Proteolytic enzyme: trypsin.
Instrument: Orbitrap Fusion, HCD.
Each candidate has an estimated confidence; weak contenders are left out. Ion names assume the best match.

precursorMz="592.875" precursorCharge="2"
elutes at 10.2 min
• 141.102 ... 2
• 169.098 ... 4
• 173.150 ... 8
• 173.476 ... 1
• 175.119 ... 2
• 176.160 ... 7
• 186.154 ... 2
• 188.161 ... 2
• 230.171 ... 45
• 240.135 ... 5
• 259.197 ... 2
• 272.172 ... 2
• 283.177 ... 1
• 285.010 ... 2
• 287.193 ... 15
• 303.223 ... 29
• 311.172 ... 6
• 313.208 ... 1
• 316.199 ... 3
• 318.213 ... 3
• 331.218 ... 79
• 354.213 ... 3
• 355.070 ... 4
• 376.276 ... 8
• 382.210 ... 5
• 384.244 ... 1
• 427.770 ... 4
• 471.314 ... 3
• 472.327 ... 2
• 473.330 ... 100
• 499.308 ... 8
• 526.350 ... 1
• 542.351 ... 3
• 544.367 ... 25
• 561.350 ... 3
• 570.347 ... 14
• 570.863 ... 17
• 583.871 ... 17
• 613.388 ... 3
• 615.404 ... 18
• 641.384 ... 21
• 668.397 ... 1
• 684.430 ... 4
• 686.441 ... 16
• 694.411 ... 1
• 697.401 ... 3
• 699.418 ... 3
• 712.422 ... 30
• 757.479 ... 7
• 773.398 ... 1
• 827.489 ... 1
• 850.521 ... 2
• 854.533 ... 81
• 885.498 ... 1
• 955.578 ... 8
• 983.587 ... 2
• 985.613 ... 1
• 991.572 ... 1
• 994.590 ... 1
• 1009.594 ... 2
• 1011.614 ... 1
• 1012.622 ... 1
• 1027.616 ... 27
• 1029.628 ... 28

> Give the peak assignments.
y1 +K(tmt) 376.28, y2 +P 473.33, y3 +A 544.37, y4 +A 615.40, y5 +A 686.44, y6 +A 757.48, y7 +P 854.53, y7²⁺ 427.77, b1 +(tmt)-T 331.22, b3 +PA 499.31, b4 +A 570.35, b5 +A 641.38, b6 +A 712.42, b6-H2O 694.41, a1 303.22, a3 471.31, a4 542.35, a5 613.39, a6 684.43, p-H2O²⁺ 583.87, PA-CO internal 141.10, PA internal 169.10, PAA internal 240.14, PAAA internal 311.17, PAAAA internal 382.21, tag ion 230.17

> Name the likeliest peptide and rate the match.
(tmt)-TPAAAAPK(tmt) (prob. 0.99)

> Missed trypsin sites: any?
It has none.

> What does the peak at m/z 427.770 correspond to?
m/z 427.770 is identified as y7²⁺, representing the last 7 residues (PAAAAPK), charge 2+.

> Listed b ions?
b1, b3, b4, b5 and b6.

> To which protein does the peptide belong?
SAM domain-containing protein (CHLRE_01g004550v5, A0A2K3E531), residues 253 to 260 (not unique: other genes encoding it, 1).